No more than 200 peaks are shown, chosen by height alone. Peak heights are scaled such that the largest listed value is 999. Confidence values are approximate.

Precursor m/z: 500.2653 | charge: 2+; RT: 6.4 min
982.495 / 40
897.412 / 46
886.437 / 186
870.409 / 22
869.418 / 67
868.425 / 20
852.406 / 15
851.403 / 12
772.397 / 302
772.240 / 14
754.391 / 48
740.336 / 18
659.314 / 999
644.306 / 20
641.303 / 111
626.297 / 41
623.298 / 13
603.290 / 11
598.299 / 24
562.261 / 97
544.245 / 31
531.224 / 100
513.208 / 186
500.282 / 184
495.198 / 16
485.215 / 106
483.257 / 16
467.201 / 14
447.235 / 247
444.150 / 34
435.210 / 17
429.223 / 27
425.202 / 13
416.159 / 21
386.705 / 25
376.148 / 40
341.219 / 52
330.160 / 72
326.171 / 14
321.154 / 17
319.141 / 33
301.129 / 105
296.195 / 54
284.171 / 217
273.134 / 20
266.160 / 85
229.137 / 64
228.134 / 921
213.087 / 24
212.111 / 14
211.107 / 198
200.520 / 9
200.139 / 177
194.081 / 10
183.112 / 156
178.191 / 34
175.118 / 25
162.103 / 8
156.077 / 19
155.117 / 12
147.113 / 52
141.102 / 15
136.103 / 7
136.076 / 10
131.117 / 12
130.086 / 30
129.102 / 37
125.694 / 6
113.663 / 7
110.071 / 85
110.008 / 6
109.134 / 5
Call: LNLPDYHK
Match probability: 99%
Chemical formula: C46H70N12O13 | Calculated monoisotopic mass: 998.5185 Da | Mass error: -2.5 ppm | Cleavages seen: 7 of 7 | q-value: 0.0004 | Order taken from the database: none
Assignments: 659.314 = y5 | 228.134 = b2 | 772.397 = y6 | 447.235 = y3 | 284.171 = y2 | 211.107 = b2-NH3 | 886.437 = y7 | 513.208 = internal-PDYH | 200.139 = a2 | 641.303 = y5-H2O | 301.129 = internal-YH | 562.261 = y4 | 266.160 = y2-H2O | 110.071 = immonium H | 330.160 = y5++ | 869.418 = y7-NH3 | 229.137 = b2 isotope | 341.219 = b3 | 147.113 = y1 | 754.391 = y6-H2O | 376.148 = internal-PDY | 129.102 = y1-H2O | 544.245 = y4-H2O | 130.086 = y1-NH3 | 429.223 = y3-H2O | 386.705 = y6++ | 213.087 = internal-PD | 416.159 = internal-DYH | 273.134 = internal-YH-CO | 868.425 = y7-H2O | 435.210 = y7-NH3++ | 321.154 = y5-H2O++ | 326.171 = internal-LPD | 212.111 = b2-NH3 isotope | 136.076 = immonium Y

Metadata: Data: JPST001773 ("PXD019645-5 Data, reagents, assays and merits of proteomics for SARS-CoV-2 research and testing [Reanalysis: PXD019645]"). Deep-scale proteomes of cell line models used in SARS-CoV-2 research (Calu-3, Caco-2, ACE2-transfected A549, Vero E6) and proteome changes upon viral infection of Vero E6 cells, reanalysed here. Digestion: trypsin. Measured on Orbitrap Fusion Lumos.